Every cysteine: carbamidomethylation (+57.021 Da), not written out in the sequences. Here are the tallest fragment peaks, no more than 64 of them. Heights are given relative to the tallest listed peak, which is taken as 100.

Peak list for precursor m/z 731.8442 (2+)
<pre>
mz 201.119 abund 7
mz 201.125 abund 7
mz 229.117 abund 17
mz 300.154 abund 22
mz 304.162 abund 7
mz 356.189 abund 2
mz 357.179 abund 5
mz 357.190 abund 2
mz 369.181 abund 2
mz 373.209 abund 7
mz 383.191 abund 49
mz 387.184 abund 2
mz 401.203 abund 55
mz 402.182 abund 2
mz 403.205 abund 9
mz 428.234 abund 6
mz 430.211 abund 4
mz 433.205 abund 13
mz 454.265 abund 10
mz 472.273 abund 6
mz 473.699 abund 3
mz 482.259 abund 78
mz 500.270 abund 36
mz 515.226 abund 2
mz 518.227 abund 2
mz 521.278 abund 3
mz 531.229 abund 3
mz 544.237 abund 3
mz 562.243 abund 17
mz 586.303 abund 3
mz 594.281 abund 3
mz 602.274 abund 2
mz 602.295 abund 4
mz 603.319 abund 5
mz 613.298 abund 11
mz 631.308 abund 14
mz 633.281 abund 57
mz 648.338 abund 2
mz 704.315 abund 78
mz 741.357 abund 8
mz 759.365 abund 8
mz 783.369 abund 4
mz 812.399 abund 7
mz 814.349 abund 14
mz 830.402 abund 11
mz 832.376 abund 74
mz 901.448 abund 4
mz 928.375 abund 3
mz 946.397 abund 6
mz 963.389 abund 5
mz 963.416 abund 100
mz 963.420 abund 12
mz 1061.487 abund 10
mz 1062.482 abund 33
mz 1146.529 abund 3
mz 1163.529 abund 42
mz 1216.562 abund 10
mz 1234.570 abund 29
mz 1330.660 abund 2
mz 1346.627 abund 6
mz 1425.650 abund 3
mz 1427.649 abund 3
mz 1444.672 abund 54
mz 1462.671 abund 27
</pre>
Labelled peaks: a2 201.125, b2 229.117, b3 300.154, y2 304.162, a4 373.209, b4-H2O 383.191, b4 401.203, internal VMQA 430.211, y3 433.205, a5 472.273, y8-NH3^2 473.699, b5-H2O 482.259, b5 500.270, y4-H2O 544.237, y4 562.243, b6-H2O 613.298, b6 631.308, y5 633.281, y6 704.315, b7-H2O 741.357, b7 759.365, b8-H2O 812.399, b8 830.402, y7 832.376, b9 901.448, y8-NH3 946.397, y8 963.420, y9 1062.482, y10 1163.529, y11-H2O 1216.562, y11 1234.570, precursor 1462.671
Possible identities:
  DLATVMQAAEEER	very high
PTMs: none; Chemical formula: C59H99N17O24S; Precursor error: -2.1 ppm; Bonds covered: 10 of 12; Source protein: Chaperone protein ClpB (clpB, B2UQD4); Protein positions: 85-97; Organism: Akkermansia muciniphila; Order not shown by the fragments: D1-L2, E12-R13

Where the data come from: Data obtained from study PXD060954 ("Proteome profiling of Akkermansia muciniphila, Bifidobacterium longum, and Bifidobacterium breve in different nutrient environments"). This one is from Akkermansia muciniphila ATCC BAA-835. Proteins were cut into peptides with trypsin. MS instrument: timsTOF Pro.